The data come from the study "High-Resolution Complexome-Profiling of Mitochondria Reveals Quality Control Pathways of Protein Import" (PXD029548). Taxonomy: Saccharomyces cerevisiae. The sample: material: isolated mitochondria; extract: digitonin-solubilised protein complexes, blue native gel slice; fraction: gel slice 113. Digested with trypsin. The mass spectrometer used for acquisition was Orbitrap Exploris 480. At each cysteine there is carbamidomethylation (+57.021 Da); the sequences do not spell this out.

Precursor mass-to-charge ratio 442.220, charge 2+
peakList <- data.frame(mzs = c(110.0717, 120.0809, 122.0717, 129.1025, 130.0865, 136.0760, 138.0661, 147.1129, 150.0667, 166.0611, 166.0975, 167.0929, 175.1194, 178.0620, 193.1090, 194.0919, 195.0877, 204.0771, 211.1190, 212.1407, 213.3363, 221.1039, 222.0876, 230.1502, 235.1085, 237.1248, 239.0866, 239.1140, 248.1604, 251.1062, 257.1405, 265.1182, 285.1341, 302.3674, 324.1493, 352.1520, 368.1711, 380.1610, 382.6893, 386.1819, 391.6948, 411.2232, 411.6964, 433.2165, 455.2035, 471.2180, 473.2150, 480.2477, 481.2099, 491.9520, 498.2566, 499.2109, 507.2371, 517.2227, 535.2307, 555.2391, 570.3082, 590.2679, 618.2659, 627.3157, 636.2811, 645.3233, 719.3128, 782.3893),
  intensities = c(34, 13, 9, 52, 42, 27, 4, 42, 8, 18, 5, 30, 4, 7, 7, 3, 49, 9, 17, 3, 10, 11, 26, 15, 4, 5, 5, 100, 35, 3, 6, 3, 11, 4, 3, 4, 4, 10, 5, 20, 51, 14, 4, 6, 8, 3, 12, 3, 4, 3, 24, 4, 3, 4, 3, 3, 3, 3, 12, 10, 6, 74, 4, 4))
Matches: {"THFSYTK": "confident"}
Formula: C41H58N10O12 | Calculated mass: 882.4236 Da | Source protein: Potassium-activated aldehyde dehydrogenase, mitochondrial (ALD4, P46367) | Position in protein: 172-178 | Protein's organism: Saccharomyces cerevisiae | Measured neutral mass: 882.425 Da | Residues whose order the peaks leave open: none
Fragment ions:
b2+	239.1140
y5+	645.3233
y1-H2O+	129.1025
y6++	391.6948
y1+	147.1129
y1-NH3+	130.0865
y2+	248.1604
imm. H	110.0717
imm. Y	136.0760
y4+	498.2566
b3+	386.1819
a2+	211.1190
y2-H2O+	230.1502
y3+	411.2232
imm. F	120.0809
b5-H2O+	618.2659
b4+	473.2150
b2-H2O+	221.1039
internal-HF	285.1341
y5-H2O+	627.3157
b4-H2O+	455.2035
internal-HF-CO	257.1405
precursor-H2O++	433.2165
b5+	636.2811
internal-YT-CO	237.1248
y6-H2O++	382.6893
internal-SYT	352.1520
y6+	782.3893
b3-H2O+	368.1711
internal-FS	235.1085
b6-H2O+	719.3128
internal-HFSY	535.2307
y4-H2O+	480.2477
internal-YT	265.1182